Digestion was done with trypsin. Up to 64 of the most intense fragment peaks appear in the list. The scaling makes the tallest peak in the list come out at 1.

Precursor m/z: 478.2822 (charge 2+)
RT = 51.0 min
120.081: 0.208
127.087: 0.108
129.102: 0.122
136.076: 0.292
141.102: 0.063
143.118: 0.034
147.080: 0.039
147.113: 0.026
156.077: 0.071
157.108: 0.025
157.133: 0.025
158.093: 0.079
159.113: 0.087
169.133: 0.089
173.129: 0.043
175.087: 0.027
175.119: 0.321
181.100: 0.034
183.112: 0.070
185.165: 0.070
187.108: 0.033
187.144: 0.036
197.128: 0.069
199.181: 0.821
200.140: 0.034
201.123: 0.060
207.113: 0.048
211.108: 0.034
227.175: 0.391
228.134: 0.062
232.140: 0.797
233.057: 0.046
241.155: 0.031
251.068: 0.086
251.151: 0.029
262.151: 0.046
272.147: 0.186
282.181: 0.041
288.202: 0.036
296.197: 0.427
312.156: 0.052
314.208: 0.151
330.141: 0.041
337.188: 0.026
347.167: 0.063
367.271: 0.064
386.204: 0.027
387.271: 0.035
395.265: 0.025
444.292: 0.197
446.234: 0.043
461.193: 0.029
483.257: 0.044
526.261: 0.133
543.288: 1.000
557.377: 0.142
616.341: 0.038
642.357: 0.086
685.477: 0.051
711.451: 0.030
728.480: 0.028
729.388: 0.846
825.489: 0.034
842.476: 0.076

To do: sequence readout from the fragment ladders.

The 2+ precursor at m/z 478.2822 corresponds to a neutral mass of 954.550 Da.

y ladder as read from the C-terminus, with water plus a proton (19.018) as the base:
y1 175.119: +156.101 = R
y2 232.140: +57.021 = G
y3 347.167: +115.027 = D
y4 446.234: +99.067 = V
y5 543.288: +97.054 = P
y6 642.357: +99.069 = V
y7 729.388: +87.031 = S
y8 842.476: +113.088 = L/I
Beyond the last y ion, up to the whole peptide (MH+): 113.08 = L/I

b ladder, starting at 1.007 for a proton, read from the N-terminus:
b2 227.175: +226.168 = tentatively L/I + L/I
b3 314.208: +87.033 = S

The peptide matched here is LLSVPVDGR; its mass is calculated as 954.550 Da. Telling L from I takes more than these masses.

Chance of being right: 99%
Annotated peaks: 543.288 (y5) | 729.388 (y7) | 199.181 (a2) | 232.140 (y2) | 296.197 (b3-H2O) | 227.175 (b2) | 175.119 (y1) | 272.147 (y5 2+) | 314.208 (b3) | 526.261 (y5-NH3) | 169.133 (int. VP-CO) | 159.113 (int. SV-CO) | 642.357 (y6) | 158.093 (y1-NH3) | 842.476 (y8) | 183.112 (int. LS-H2O) | 197.128 (int. VP) | 347.167 (y3) | 201.123 (int. LS) | 312.156 (int. PVD) | 446.234 (y4) | 173.129 (int. LS-CO) | 330.141 (y3-NH3) | 187.108 (int. SV) | 157.108 (y1-H2O) | 395.265 (b4-H2O)